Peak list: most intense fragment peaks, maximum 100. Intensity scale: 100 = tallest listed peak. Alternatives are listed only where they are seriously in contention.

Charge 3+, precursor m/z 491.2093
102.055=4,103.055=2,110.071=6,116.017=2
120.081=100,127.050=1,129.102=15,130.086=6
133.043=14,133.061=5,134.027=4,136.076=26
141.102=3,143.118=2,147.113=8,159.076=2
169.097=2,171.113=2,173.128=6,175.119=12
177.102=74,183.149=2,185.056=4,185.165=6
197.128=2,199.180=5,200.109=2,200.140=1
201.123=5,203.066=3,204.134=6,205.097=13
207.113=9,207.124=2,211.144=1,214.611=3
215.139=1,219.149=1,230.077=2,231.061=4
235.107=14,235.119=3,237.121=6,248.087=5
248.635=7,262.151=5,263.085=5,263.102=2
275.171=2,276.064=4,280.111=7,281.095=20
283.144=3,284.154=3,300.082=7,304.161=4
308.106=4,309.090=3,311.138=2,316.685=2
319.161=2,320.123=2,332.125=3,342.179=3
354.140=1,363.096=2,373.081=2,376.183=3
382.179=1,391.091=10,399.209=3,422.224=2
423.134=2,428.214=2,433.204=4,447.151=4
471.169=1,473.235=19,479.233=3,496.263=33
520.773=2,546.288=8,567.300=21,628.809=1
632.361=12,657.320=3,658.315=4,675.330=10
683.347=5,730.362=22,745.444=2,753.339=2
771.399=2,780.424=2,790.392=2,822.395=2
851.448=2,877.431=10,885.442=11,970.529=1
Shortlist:
  GFDDC[Carbamidomethyl]FYAPHSR, probability 0.99
PTMs: carbamidomethylation on C5
Theoretical neutral mass: 1470.5986 Da
Matched intensity: 61%
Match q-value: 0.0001
From protein: Homoserine O-acetyltransferase (metAA, A3DGI7)
Protein's organism: Acetivibrio thermocellus
Precursor neutral mass: 1470.606 Da
Order not shown by the fragments: G1-F2, D4-C5
Peak annotations:
175.119: y1
262.151: y2
399.209: y3
200.109: y3++
496.263: y4
248.635: y4++
567.300: y5
284.154: y5++
730.362: y6
877.431: y7
205.097: b2
320.123: b3
382.179: y3-NH3
479.233: y4-NH3
177.102: a2
141.102: AP-CO internal
169.097: AP internal
203.066: DD-CO internal
207.113: YA-CO internal
207.124: PH-CO internal
231.061: DD internal
235.107: YA internal
235.119: PH internal
263.102: FD internal
276.064: DC[Carbamidomethyl] internal
280.111: C[Carbamidomethyl]F-CO internal
283.144: FY-CO internal
308.106: C[Carbamidomethyl]F internal
311.138: FY internal
391.091: DDC[Carbamidomethyl] internal
423.134: DC[Carbamidomethyl]F internal
471.169: C[Carbamidomethyl]FY internal
110.071: immonium H
120.081: immonium F
133.043: immonium C(cam)
136.076: immonium Y

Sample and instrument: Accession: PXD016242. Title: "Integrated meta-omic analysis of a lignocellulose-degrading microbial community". Conditions of this sample: organism: SEM1b microbial consortium (Ruminiclostridium thermocellum, Coprothermobacter proteolyticus, Methanothermobacter thermautotrophicus and others); material: cells from culture; medium: spruce cellulose medium; time: 23 h. Proteins were cut into peptides with trypsin. Fragmentation by HCD; spectra measured on Q Exactive.